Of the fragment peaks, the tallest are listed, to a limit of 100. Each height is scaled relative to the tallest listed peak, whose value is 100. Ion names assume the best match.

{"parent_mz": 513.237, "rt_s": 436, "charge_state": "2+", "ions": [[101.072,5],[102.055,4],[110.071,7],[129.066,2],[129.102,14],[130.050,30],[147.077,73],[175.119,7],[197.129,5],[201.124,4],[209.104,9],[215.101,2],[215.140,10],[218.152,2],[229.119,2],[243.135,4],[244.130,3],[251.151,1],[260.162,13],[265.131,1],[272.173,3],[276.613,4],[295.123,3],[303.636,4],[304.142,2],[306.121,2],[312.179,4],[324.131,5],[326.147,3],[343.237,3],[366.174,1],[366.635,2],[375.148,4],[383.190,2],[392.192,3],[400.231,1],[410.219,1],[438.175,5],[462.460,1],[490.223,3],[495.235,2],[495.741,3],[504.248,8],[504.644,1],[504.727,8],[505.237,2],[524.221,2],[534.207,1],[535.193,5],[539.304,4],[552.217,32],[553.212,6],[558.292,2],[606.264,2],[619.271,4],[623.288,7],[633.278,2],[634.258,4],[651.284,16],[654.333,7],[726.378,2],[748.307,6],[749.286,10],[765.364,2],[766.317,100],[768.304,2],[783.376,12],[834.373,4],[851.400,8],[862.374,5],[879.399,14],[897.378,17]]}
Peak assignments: 147.08 -> y1 +Q; 260.16 -> y2 +I; 209.10 -> b2 +HA; 324.13 -> b3 +D; 438.18 -> b4 +N; 552.22 -> b5 +N; 276.61 -> b5++; 651.28 -> b6 +V; 326.15 -> b6++; 766.32 -> b7 +D; 879.40 -> b8 +I; 129.07 -> y1-H2O; 130.05 -> y1-NH3; 243.14 -> y2-NH3; 306.12 -> b3-H2O; 534.21 -> b5-H2O; 535.19 -> b5-NH3; 633.28 -> b6-H2O; 634.26 -> b6-NH3; 748.31 -> b7-H2O; 749.29 -> b7-NH3; 375.15 -> b7-NH3++; 862.37 -> b8-NH3; 524.22 -> a5; 623.29 -> a6; 851.40 -> a8; 504.73 -> p-NH3++; 201.12 -> internal DI-CO; 215.10 -> internal VD; 229.12 -> internal DI; 101.07 -> immonium Q; 110.07 -> immonium H
Matches:
1. HADNNVDIQ	99%
Modified residues: none | Theoretical neutral mass: 1024.4574 Da | Intensity explained: 71% | Backbone bonds with an ion: 7 of 8 | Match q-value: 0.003 | Precursor neutral mass: 1024.459 Da | Termini: one end was not made by the enzyme

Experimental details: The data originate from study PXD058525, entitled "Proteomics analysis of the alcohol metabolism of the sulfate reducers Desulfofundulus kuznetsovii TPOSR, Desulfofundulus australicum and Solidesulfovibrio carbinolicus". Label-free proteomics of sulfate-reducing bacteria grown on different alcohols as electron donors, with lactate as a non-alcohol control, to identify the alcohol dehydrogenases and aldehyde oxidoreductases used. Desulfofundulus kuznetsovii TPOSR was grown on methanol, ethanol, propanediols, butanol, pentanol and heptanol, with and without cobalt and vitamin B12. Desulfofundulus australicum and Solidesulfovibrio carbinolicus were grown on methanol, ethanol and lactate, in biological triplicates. Sample conditions: organism: Desulfofundulus kuznetsovii; strain: TPOSR; material: cells; genotype: wild type; treatment: electron donor: lactate (control); dose: 20 mM; time: mid-exponential phase; setting: 55 °C. Enzyme used for proteolysis: trypsin. Setup: Orbitrap Exploris 480, HCD.